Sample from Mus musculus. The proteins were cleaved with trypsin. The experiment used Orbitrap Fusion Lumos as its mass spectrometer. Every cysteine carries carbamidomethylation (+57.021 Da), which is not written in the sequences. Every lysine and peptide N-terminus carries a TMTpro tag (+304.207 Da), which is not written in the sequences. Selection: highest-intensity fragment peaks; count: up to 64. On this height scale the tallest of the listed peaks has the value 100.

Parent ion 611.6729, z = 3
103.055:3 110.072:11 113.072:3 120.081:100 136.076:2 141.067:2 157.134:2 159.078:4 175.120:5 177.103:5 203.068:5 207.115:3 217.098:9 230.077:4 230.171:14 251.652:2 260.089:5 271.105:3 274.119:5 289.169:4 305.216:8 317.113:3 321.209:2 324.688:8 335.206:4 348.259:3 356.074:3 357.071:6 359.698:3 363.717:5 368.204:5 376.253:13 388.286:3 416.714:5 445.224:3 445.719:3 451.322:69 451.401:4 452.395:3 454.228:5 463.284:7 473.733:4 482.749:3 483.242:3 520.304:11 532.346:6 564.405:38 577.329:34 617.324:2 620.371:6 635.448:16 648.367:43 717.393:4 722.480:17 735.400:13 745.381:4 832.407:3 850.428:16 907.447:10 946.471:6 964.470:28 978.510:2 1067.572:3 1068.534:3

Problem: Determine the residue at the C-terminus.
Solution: That is lysine (K).

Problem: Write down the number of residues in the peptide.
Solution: It has 14 residues.

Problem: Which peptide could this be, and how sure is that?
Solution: ASGGASDGGFSAIK (99%)

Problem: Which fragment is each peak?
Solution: 120.081 imm F; 141.067 internal-AS-H2O; 159.078 internal-AS; 203.068 internal-SD; 230.077 internal-DGG; 260.089 internal-SDG; 305.216 whole tag; 317.113 internal-SDGG; 348.259 a1+; 376.253 b1+; 451.322 y1+; 463.284 b2+; 520.304 b3+; 564.405 y2+; 577.329 b4+; 620.371 a5+; 635.448 y3+; 648.367 b5+; 717.393 b6-H2O+; 722.480 y4+; 735.400 b6+; 832.407 b7-H2O+; 850.428 b7+; 907.447 b8+; 964.470 b9+

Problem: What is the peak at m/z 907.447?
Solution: Peak m/z 907.447 -> b8+: the first 8 residues (ASGGASDG), charge 1+.